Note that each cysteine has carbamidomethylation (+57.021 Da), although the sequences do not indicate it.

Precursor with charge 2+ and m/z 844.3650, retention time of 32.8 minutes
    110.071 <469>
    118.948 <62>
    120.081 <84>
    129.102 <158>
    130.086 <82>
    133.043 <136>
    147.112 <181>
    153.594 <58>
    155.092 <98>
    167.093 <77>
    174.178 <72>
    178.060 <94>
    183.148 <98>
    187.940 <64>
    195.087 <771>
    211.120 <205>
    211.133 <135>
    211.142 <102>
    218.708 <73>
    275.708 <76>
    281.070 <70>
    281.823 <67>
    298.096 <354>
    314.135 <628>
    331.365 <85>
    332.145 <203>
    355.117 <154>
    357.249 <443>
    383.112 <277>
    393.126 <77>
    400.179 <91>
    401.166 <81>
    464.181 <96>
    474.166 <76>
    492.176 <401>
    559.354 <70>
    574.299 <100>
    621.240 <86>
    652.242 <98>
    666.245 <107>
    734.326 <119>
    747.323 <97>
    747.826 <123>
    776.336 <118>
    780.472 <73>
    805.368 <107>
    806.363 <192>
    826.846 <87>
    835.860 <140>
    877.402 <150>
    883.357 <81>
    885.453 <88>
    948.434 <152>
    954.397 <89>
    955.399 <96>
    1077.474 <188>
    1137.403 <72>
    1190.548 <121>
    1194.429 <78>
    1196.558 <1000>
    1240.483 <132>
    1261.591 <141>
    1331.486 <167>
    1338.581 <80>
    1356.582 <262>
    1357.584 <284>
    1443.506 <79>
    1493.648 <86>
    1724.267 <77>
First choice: HGHCPFFACGCPLK
How sure: 99%
Other possibilities: n/a
PTMs: only the fixed ones | Monoisotopic mass: 1686.7218 Da | Mass error: -3.7 ppm | Intensity explained: 66% | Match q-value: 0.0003 | Observed mass: 1686.715 Da | Order not fixed by the main ion series: H1-G2, P5-F7, G10-C11, P12-L13
Matched peaks: imm(H) at 110.071; imm(F) at 120.081; y(1)-H2O+ at 129.102; y(1)-NH3+ at 130.086; imm(C(cam)) at 133.043; y(1)+ at 147.112; a(2)+ at 167.093; int PL-CO at 183.148; b(2)+ at 195.087; int PL at 211.142; int HC at 298.096; b(3)-H2O+ at 314.135; b(3)+ at 332.145; int GHC at 355.117; y(3)+ at 357.249; a(4)+ at 464.181; b(4)-H2O+ at 474.166; b(4)+ at 492.176; y(5)+ at 574.299; b(11)++ at 666.245; y(6)+ at 734.326; y(12)++ at 747.323; y(12)++ M+1 at 747.826; y(7)+ at 805.368; prec-NH3++ at 835.860; b(7)+ at 883.357; b(8)+ at 954.397; b(8)+ M+1 at 955.399; y(10)+ at 1196.558; b(11)+ at 1331.486; y(11)+ at 1356.582; y(11)+ M+1 at 1357.584; y(12)+ at 1493.648
Probable co-eluting peptide: VAEQALEAAATDNSGNK/2 at m/z 844.91, with y(8)+ at 806.363; y(9)+ at 877.402; y(10)+ at 948.434; y(11)+ at 1077.474; y(13)+ at 1261.591

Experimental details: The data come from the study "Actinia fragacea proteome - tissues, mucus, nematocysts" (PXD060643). The sample originates from Actinia fragacea. SDT lysis with sonication (tissues homogenised), FASP with trypsin digestion, C18 desalting; nano-LC-MS/MS on PepMap C18 column, Q Exactive HF, positive mode, data-dependent top-15 acquisition. Conditions of this sample: material: nematocysts; extract: SDT buffer protein extract, trypsin digest. Enzymatic digestion was performed using trypsin. Source instrument: Q Exactive HF.